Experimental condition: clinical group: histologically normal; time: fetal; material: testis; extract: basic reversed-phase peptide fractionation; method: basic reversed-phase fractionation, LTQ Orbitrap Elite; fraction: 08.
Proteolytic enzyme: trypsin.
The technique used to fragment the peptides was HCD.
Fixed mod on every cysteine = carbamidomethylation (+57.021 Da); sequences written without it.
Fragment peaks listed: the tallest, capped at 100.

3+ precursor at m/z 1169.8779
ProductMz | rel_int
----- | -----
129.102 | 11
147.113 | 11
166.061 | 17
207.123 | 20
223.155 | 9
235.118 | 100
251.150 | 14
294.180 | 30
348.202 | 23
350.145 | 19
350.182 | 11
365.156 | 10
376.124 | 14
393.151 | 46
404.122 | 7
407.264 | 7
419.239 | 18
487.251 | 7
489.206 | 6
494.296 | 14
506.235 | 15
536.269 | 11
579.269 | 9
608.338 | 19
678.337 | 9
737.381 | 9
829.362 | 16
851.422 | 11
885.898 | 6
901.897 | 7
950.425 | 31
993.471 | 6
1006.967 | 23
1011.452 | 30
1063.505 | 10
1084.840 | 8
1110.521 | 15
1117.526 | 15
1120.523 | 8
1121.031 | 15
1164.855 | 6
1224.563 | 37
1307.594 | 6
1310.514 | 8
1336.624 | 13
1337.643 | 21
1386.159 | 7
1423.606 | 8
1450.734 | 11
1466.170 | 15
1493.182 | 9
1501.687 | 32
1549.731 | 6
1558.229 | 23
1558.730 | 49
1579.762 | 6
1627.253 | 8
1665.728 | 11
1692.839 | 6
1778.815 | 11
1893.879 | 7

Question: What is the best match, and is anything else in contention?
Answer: [Carbamyl]-DPHLACVAYERGQCDLELINVCNENSLFK
ID confidence: very high
Not ruled out: none

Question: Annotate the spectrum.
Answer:
129.10,y1-18
147.11,y1
207.12,int(PH-28)
223.16,int(HL-28)
235.12,int(PH)
251.15,int(HL)
294.18,y2
348.20,int(PHL)
365.16,a3
393.15,b3
404.12,int(QCD)
407.26,y3
419.24,int(PHLA)
494.30,y4
506.24,b4
579.27,int(PHLAC)
608.34,y5
678.34,int(PHLACV)
737.38,y6
851.42,y7
1011.45,y8
1084.84,y27(3+)
1110.52,y9
1224.56,y10
1336.62,y22(2+)
1337.64,y11
1386.16,y23(2+)
1450.73,y12
1466.17,y24(2+)
1493.18,y25-17(2+)
1501.69,y25(2+)
1549.73,y26-17(2+)
1558.23,y26(2+)
1558.73,y26(2+) isotope
1579.76,y13